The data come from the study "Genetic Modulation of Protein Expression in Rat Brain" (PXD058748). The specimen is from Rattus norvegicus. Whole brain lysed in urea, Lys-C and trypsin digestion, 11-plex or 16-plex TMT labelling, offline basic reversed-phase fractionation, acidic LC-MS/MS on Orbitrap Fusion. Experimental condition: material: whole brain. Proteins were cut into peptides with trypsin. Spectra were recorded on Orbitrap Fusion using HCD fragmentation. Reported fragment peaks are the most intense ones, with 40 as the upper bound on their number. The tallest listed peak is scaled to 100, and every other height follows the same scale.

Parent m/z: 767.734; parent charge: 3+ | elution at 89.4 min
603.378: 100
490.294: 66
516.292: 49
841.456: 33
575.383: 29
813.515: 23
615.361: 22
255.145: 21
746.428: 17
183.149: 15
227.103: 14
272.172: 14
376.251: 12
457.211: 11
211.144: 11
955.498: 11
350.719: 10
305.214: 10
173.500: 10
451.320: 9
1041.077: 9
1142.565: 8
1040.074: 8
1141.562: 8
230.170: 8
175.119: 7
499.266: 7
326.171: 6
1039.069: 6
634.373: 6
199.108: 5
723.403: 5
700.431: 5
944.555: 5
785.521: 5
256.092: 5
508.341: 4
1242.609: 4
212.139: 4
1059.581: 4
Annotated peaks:
y1 175.119
internal-IP-CO 183.149
internal-PE-CO 199.108
internal-IP 211.144
internal-PE 227.103
y2-NH3 255.145
y2 272.172
tag ion 305.214
internal-PEV 326.171
b1 376.251
internal-PIMD 457.211
b2 490.294
y4-NH3 499.266
y4 516.292
a3 575.383
b3 603.378
y5 615.361
b4 700.431
a5 785.521
b5 813.515
y7 841.456
b6 944.555
y8 955.498
b7 1059.581
y10 1141.562
y10 13C 1142.565
y11 1242.609
Proposed sequence: [+304.2071]-ANIPIMDTGENPEVPFPR (almost certain)
Modifications: a TMTpro tag on the N-terminus | Molecular formula: C96[13C]7H162N24[15N]2O31S | Monoisotopic mass: 2300.1796 Da | Bond coverage: 14 of 17 | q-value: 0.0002 | Protein: V-type proton ATPase 116 kDa subunit a 1 (Atp6v0a1, P25286) | Taxon: Rattus norvegicus | Observed mass: 2300.180 Da | Residues whose order the peaks leave open: G9-E10, P12-E13, P15-F16